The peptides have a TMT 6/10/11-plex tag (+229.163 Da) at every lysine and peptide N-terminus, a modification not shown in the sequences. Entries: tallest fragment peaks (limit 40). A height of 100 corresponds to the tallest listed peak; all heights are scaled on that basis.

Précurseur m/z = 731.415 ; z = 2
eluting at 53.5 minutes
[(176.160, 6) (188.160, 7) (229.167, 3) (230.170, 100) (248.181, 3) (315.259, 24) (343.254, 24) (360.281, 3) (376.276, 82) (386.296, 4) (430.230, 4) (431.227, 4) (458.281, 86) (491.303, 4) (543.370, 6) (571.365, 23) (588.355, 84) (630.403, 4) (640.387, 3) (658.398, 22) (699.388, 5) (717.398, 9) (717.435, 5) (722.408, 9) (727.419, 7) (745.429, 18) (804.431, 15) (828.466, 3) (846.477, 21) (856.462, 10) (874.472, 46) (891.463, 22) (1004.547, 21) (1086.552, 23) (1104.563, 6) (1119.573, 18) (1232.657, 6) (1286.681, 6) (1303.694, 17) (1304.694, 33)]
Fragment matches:
376.276  y1
491.303  y2
588.355  y3
717.398  y4
804.431  y5
891.463  y6
1004.547  y7
1119.573  y8
343.254  b1
458.281  b2
571.365  b3
658.398  b4
745.429  b5
874.472  b6
1086.552  b8
699.388  y4-H2O
640.387  b4-H2O
727.419  b5-H2O
856.462  b6-H2O
315.259  a1
543.370  a3
630.403  a4
717.435  a5
846.477  a6
722.408  parent-H2O++
230.170  cleaved tag
Likeliest peptide: IDLSSEPDK, 99%
Modifications: only the fixed ones
Chemical formula: C58[13C]8H110N12[15N]2O22
Monoisotopic mass: 1460.8128 Da
Share of listed intensity explained: 87%
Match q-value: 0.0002
Source protein: FI04487p (Kyat, Q8SXC2)
Species: Drosophila melanogaster

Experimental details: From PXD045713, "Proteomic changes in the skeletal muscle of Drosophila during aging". Species: Drosophila melanogaster. Recorded for this sample: run type: fraction series; strain: w1118; material: thorax (skeletal muscle), male; mixed conditions: age 1 week and 8 weeks; fraction: 12. Digestion enzyme: trypsin. Instrument used: Orbitrap Fusion. Fragmentation used: HCD.